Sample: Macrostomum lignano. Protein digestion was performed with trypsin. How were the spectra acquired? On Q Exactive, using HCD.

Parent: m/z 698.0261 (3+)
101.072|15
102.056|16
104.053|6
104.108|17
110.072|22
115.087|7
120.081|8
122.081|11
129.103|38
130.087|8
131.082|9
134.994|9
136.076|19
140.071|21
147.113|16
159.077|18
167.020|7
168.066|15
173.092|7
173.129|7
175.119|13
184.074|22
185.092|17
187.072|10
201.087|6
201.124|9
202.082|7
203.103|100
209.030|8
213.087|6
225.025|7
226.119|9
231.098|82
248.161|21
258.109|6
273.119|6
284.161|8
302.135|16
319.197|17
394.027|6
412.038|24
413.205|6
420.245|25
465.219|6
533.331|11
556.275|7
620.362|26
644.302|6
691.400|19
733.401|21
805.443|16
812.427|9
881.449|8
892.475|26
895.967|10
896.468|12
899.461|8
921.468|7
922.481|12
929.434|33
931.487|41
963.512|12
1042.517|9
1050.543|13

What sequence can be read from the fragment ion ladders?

The precursor ion (m/z 698.0261, charge 3+) has a neutral mass of 2091.056 Da.

y ions, from the C-terminus, starting at water plus a proton (19.018):
y1 147.113: +128.095 = K
y2 248.161: +101.048 = T
y3 319.197: +71.036 = A
y4 420.245: +101.048 = T
y5 533.331: +113.086 = L/I
y6 620.362: +87.031 = S
y7 691.400: +71.038 = A
y8 805.443: +114.043 = N
y9 892.475: +87.032 = S
y10 963.512: +71.037 = A
y11 1050.543: +87.031 = S
Delta (MH+ - last y): 1041.52 = an open gap

Reading from the N-terminal end, the b series starts at a proton (1.007):
b2 231.098: +230.091 = possibly E + T, or M + V
b3 302.135: +71.037 = A
b ion 644.302: +342.167 = possibly R + W
b ion 929.434: +285.132 = possibly E + R, or V + W
b ion 1042.517: +113.083 = L/I

Combined: (230.091 Da)A(342.167 Da)(285.132 Da)LSASNASLTATK. These steps give only the mass of each gap. Each L may be isoleucine.

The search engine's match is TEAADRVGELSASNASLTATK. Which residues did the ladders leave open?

Gap 230.091 -> TE (230.090)
Gap 342.167 -> ADR (342.165)
Gap 285.132 -> VGE (285.132)
Calculated mass 2091.044 Da; observed 2091.056 Da.

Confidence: very high
Ions assigned: immonium E at 102.06 | y1-H2O at 129.10 | y1-NH3 at 130.09 | internal-SA-CO at 131.08 | y1 at 147.11 | internal-SA at 159.08 | internal-TA at 173.09 | internal-LS-CO at 173.13 | internal-SN-H2O at 184.07 | internal-AD at 187.07 | internal-EA at 201.09 | internal-LS at 201.12 | internal-SN at 202.08 | a2 at 203.10 | b2-H2O at 213.09 | b2 at 231.10 | y2 at 248.16 | internal-AAD at 258.11 | internal-ASN at 273.12 | b3 at 302.14 | y3 at 319.20 | y4 at 420.25 | b9(2+) at 465.22 | y5 at 533.33 | b11-H2O(2+) at 556.28 | y6 at 620.36 | b6 at 644.30 | y7 at 691.40 | y8 at 805.44 | y9 at 892.48 | y18(2+) at 895.97 | y18(2+)+i at 896.47 | y19-H2O(2+) at 922.48 | b9 at 929.43 | y19(2+) at 931.49 | y10 at 963.51 | b10 at 1042.52 | y11 at 1050.54